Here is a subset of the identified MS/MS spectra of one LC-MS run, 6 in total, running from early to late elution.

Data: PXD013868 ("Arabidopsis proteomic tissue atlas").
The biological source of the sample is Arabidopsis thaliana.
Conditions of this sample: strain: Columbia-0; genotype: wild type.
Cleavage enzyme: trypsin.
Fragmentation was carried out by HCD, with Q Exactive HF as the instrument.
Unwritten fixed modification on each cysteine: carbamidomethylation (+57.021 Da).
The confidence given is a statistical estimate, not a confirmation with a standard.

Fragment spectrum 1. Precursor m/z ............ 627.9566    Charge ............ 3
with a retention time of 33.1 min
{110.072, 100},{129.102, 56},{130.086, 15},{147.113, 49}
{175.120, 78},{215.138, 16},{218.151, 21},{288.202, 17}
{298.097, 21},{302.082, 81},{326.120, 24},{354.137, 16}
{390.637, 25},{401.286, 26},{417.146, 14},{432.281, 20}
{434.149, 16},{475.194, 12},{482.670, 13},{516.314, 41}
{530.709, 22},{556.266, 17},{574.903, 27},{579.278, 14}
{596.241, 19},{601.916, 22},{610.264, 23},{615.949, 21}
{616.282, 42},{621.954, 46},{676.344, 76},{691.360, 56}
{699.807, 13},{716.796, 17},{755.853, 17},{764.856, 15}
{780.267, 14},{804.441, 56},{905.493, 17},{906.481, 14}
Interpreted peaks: y1 +K (147.113); y2 +A (218.151); y4 +LT (432.281); y7 +SGD (691.360); y8 +I (804.441); y9 +T (905.493); y14^2 (764.856); b3 +ESH (354.137); y1-H2O (129.102); y1-NH3 (130.086); y14-H2O^2 (755.853); b9-H2O^2 (530.709); b13-H2O^2 (716.796); parent-H2O^3 (621.954); immonium H (110.072)
Rank 1: ESHEENNHTISGDLTAK
Est. probability: 0.90
Backbone bonds with an ion: 7 of 16

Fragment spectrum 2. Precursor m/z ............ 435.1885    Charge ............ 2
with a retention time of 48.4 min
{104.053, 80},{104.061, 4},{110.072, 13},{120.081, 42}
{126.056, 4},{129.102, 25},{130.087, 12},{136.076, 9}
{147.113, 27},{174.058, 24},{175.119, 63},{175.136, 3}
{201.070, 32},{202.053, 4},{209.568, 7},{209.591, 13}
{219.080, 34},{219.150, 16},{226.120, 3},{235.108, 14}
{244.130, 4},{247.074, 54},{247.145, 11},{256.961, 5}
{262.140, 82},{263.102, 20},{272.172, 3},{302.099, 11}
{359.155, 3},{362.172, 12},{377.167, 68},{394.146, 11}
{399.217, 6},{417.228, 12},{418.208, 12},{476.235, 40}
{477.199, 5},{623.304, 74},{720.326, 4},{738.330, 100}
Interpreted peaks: y1 +K (147.113); y2 +D (262.140); y3 +D (377.167); y4 +V (476.235); y5 +F (623.304); y6 +D (738.330); b2 +MD (247.074); b3 +F (394.146); y1-H2O (129.102); y1-NH3 (130.087); y2-H2O (244.130); y3-H2O (359.155); y6-H2O (720.326); a2 (219.080); internal FV-CO (219.150); internal DF-CO (235.108); internal FV (247.145); internal DF (263.102); internal DFV (362.172); internal DFVD (477.199); immonium M (104.053); immonium F (120.081)
Rank 1: MDFVDDK
Est. probability: 0.99
Backbone bonds with an ion: 6 of 6

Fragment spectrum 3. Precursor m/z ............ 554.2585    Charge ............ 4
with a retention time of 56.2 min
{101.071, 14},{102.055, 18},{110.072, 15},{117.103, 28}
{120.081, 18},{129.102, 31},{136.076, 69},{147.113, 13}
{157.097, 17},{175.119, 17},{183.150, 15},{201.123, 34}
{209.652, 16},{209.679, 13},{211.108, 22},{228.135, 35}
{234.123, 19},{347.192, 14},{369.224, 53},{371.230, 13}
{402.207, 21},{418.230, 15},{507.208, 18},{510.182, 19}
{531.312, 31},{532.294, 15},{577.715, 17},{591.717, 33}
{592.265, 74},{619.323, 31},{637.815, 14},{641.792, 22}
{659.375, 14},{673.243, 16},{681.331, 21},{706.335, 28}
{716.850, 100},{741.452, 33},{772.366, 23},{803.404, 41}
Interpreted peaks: y1 +R (175.119); y3 +PP (369.224); y4 +Y (532.294); y5 +S (619.323); y7 +PS (803.404); y7^2 (402.207); b9^2 (507.208); b11^2 +LG (592.265); b12^2 +V (641.792); immonium E (102.055); immonium H (110.072); immonium Y (136.076)
Rank 1: GHDYRDDGPLGVEPSSYPPR
Est. probability: 0.90
Backbone bonds with an ion: 8 of 19

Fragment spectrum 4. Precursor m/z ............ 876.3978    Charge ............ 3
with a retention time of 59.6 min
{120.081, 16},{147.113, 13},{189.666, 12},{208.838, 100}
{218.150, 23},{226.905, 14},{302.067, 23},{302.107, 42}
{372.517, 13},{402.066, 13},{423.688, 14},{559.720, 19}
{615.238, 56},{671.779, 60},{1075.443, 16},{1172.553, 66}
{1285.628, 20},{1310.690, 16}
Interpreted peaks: y1 +K (147.113); y2 +A (218.150); y10 (1172.553); y11 +L (1285.628); b11^2 (615.238); b12^2 +L (671.779); b19^2 (1075.443); immonium F (120.081)
Rank 1: SNGSDDHHNHQLLSQNDSYFLAK
Est. probability: 0.90
Backbone bonds with an ion: 6 of 22

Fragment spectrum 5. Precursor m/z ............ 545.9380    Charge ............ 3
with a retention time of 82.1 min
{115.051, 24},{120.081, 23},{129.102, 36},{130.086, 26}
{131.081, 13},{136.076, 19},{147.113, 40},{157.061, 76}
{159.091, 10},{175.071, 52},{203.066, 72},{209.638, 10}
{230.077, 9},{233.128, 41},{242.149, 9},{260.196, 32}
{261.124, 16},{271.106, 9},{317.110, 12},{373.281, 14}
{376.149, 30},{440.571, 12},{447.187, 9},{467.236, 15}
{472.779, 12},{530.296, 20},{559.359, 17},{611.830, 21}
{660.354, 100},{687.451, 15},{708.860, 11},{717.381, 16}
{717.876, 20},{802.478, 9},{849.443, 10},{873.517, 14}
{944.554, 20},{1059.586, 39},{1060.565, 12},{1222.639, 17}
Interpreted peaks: y1 +K (147.113); y2 +L (260.196); y3 +L (373.281); y4 +W (559.359); y5 +K (687.451); y6 +D (802.478); y7 +A (873.517); y8 +A (944.554); y8^2 (472.779); y9 +D (1059.586); y9^2 (530.296); y10 +Y (1222.639); y10^2 (611.830); y11^2 +P (660.354); y11^3 (440.571); y12^2 +N (717.381); b2 +SD (203.066); b3 +N (317.110); y1-H2O (129.102); y1-NH3 (130.086); y12-NH3^2 (708.860); a2 (175.071); internal DN (230.077); internal PY-CO (233.128); internal PY (261.124); internal PYD (376.149); internal PYDA (447.187); immonium Y (136.076); immonium W (159.091)
Rank 1: SDNPYDAADKWLLK
Est. probability: 0.99
Backbone bonds with an ion: 12 of 13

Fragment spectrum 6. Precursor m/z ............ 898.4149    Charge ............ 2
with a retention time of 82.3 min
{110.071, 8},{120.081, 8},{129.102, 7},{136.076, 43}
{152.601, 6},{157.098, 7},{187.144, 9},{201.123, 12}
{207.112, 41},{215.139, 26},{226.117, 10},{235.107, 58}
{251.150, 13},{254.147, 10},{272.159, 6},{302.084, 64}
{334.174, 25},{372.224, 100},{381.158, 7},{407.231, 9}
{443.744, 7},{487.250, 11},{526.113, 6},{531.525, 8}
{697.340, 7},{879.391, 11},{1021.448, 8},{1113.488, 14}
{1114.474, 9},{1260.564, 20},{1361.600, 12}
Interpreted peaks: y7 (879.391); y9 +SF (1113.488); y10 +F (1260.564); y11 +T (1361.600); b2 +IT (215.139); b3 +G (272.159); y1-H2O (129.102); b3-H2O (254.147); a2 (187.144); immonium F (120.081); immonium Y (136.076)
Rank 1: ITGYTFSFDQM(ox)LNDK
Est. probability: 0.90
Backbone bonds with an ion: 6 of 14